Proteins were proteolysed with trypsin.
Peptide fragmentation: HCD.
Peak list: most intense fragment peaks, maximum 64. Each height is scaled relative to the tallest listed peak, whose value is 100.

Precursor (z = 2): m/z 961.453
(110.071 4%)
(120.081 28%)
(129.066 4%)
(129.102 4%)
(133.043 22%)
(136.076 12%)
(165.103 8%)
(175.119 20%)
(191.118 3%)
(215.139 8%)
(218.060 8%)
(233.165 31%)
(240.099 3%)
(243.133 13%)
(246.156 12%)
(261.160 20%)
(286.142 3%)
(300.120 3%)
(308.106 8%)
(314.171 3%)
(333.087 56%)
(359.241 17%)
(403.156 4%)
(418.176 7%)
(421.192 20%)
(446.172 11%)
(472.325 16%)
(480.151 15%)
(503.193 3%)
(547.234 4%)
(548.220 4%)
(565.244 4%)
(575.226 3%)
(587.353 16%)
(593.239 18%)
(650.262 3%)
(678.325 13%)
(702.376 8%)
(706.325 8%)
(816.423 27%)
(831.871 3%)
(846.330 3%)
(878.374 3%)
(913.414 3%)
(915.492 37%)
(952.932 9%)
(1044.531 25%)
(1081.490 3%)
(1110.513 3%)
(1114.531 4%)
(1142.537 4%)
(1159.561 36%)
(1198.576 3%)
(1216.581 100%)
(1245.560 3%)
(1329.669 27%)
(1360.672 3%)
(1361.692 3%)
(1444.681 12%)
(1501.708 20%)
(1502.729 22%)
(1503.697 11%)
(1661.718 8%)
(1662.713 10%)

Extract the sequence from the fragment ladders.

The precursor appears at m/z 961.453 with charge 2+; its neutral mass is 1920.891 Da.

y ladder as read from the C-terminus, with water plus a proton (19.018) as the base:
y1 175.119: +156.101 = R
y2 246.156: +71.037 = A
y3 359.241: +113.085 = L/I
y4 472.325: +113.084 = L/I
y5 587.353: +115.028 = D
y6 702.376: +115.023 = D
y7 816.423: +114.047 = N
y8 915.492: +99.069 = V
y9 1044.531: +129.039 = E
y10 1159.561: +115.030 = maybe D
y11 1216.581: +57.020 = G
y12 1329.669: +113.088 = L/I
y13 1444.681: +115.012 = D
y14 1501.708: +57.027 = G
MH+ minus the last y ion: 420.19 = a gap, not read here

b fragments, read from the N-terminus, starting with one proton (1.007):
b2 261.160: +260.153 = a gap consistent with F + L/I
b3 421.192: +160.032 = C(+57.02)
b5 593.239: +172.047 = a gap consistent with D + G
b6 706.325: +113.086 = L/I
b8 878.374: +172.049 = a gap consistent with D + G

The steps fix <260.153>C(cam)GDLG<115.030>EVNDDLLAR, where a mass stands for residues that they leave open. I and L are not distinguished.

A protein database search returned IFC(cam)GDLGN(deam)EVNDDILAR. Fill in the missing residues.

IF weighs 260.152, for the gap of 260.153.
N(deam) weighs 115.027, for the gap of 115.030.
Peptide mass: 1920.889 Da (calculated).

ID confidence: 0.99
Peaks accounted for: 175.12 = y1 +R, 246.16 = y2 +A, 359.24 = y3 +L, 472.33 = y4 +I, 587.35 = y5 +D, 702.38 = y6 +D, 816.42 = y7 +N, 915.49 = y8 +V, 1044.53 = y9 +E, 1159.56 = y10 +N(deam), 1216.58 = y11 +G, 1329.67 = y12 +L, 1444.68 = y13 +D, 1501.71 = y14 +G, 261.16 = b2 +IF, 421.19 = b3 +C(cam), 593.24 = b5 +GD, 706.33 = b6 +L, 878.37 = b8 +GN(deam), 1142.54 = y10-NH3, 1198.58 = y11-H2O, 575.23 = b5-H2O, 233.17 = a2, 565.24 = a5, 678.33 = a6, 952.93 = precursor-NH3 2+, 218.06 = internal C(cam)G, 286.14 = internal GDL, 308.11 = internal FC(cam), 333.09 = internal C(cam)GD, 446.17 = internal C(cam)GDL, 120.08 = F immonium, 133.04 = C(cam) immonium